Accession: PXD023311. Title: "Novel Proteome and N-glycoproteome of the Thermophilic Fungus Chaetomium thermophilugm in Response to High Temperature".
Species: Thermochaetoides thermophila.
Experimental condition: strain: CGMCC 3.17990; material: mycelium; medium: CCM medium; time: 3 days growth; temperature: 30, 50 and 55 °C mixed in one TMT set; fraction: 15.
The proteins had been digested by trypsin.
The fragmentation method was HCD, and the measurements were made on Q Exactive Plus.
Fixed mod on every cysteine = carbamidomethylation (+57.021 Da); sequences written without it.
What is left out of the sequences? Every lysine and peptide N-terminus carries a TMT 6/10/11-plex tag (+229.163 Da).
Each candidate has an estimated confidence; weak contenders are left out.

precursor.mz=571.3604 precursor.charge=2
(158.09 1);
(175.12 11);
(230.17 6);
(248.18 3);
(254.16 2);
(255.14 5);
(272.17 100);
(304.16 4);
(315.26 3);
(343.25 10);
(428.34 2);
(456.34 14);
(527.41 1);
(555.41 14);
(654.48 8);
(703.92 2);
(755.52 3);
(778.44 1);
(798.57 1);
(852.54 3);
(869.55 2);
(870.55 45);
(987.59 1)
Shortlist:
* LIVVTDPR (prob. 0.99)
Mods: only the fixed ones
Molecular formula: C49[13C]4H93N12[15N]O14
Monoisotopic mass: 1140.7069 Da
Precursor mass error: -0.6 ppm
Matched intensity: 94%
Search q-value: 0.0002
Protein's organism: Chaetomium thermophilum
Precursor neutral mass: 1140.706 Da
Fragment matches:
y1-NH3: 158.09
y1: 175.12
tag ion: 230.17
y2-H2O: 254.16
y2-NH3: 255.14
y2: 272.17
a1: 315.26
b1: 343.25
a2: 428.34
b2: 456.34
a3: 527.41
b3: 555.41
b4: 654.48
b5: 755.52
b6-H2O: 852.54
b6: 870.55